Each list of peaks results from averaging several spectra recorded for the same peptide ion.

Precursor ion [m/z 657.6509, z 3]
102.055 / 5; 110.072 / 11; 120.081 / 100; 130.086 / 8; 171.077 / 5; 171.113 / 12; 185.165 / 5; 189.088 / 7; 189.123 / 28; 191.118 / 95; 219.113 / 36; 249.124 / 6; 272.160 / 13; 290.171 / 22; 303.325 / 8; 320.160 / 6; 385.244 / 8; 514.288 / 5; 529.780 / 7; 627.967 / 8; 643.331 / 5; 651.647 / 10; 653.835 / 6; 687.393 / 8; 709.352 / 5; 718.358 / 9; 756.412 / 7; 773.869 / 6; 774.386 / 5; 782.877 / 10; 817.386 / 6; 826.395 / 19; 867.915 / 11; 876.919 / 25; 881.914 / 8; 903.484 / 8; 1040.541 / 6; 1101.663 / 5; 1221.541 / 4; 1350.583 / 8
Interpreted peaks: 189.123 (y1), 290.171 (y2), 529.780 (y8++), 653.835 (y10++), 718.358 (y11++), 782.877 (y12++), 826.395 (y13++), 876.919 (y14++), 219.113 (b2), 320.160 (b3), 171.113 (y1-H2O), 272.160 (y2-H2O), 385.244 (y3-H2O), 514.288 (y4-H2O), 643.331 (y5-H2O), 756.412 (y6-H2O), 903.484 (y7-H2O), 1040.541 (y8-H2O), 709.352 (y11-H2O++), 773.869 (y12-H2O++), 817.386 (y13-H2O++), 867.915 (y14-H2O++), 191.118 (a2), 651.647 (prec-H2O+++), 171.077 (int(TS-H2O)), 189.088 (int(TS)), 249.124 (int(FT)), 102.055 (Imm-E), 110.072 (Imm-H), 120.081 (Imm-F)
Sequence: AFTSEEFTHFLEELTK(ac) [0.99]
Modified residues: acetylation on K16
Chemical formula: C91H131N19O30
Explained intensity: 88%
Bond coverage: 8 of 15
From protein: Enolase (eno, P0A6P9)
Position in protein: 267-282
Species: Escherichia coli
Stretches of unproven order: A1-F2, F7-T8, H9-L14

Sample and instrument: The sample was sourced from Escherichia coli. These are HCD spectra.